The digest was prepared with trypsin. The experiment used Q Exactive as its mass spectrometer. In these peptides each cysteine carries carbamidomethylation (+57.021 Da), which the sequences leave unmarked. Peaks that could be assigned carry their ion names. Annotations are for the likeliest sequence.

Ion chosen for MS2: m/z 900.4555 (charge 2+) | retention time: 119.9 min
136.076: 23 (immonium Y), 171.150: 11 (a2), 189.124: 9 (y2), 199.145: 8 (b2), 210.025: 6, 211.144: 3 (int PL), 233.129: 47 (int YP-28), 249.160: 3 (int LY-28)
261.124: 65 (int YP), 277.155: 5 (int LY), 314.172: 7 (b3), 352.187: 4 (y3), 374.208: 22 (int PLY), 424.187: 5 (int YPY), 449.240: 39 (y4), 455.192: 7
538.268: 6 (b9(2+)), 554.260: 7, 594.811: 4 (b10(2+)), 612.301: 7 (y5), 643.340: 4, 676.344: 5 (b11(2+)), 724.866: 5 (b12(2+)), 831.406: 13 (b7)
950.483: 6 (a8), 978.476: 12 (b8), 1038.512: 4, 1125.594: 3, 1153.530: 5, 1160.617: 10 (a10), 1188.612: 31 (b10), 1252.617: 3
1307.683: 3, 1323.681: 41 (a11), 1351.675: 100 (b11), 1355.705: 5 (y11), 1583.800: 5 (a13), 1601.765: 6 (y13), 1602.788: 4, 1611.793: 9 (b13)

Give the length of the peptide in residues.
It has 15 residues.

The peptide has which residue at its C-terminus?
Glycine, G.

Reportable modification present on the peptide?
None to report.

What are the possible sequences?
VVDMTERFPLYPYLG
Estimated confidence: 99%
Not ruled out: n/a

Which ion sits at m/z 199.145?
The ion observed at m/z 199.145 is b2. It represents the first 2 residues (VV), charge 1+.

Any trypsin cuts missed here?
1, namely after R7.

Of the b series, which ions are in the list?
b2, b3, b7, b8, b9, b10, b11, b12 and b13.

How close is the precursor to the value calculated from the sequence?
From the calculated m/z, 900.4555, an error of 0.0 ppm follows.